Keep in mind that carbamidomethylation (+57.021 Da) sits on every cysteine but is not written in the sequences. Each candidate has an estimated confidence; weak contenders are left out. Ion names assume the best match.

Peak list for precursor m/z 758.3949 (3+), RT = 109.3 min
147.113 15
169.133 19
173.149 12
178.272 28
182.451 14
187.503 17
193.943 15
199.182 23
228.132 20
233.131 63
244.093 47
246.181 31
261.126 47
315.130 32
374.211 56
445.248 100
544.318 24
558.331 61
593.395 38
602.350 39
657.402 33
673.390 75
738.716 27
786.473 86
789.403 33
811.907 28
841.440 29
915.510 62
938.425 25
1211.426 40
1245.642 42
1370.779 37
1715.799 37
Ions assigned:
147.113  y1
246.181  y2
602.350  y5
673.390  y6
786.473  y7
915.510  y8
1245.642  y11
261.126  b2
374.211  b3
445.248  b4
558.331  b5
657.402  b6
233.131  a2
228.132  int. VQ
244.093  int. QD
315.130  int. ADQ
Sequence: M(+15.99)IIAIVQDQDSQELADQLVK 99%
Mods: oxidation on M1
Elemental formula: C97H165N25O35S
Calculated mass: 2272.1621 Da
Precursor mass error: +0.4 ppm
Cleavages seen: 12 of 19
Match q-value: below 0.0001
Precursor neutral mass: 2272.163 Da
Order not shown by the fragments: M1-I2, Q7-Q9, D10-Q12, D16-L18

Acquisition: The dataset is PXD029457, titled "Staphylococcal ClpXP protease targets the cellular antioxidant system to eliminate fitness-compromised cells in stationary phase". Taxonomy: Staphylococcus aureus. Proteins were digested with trypsin. MS/MS acquired on Orbitrap Fusion Lumos.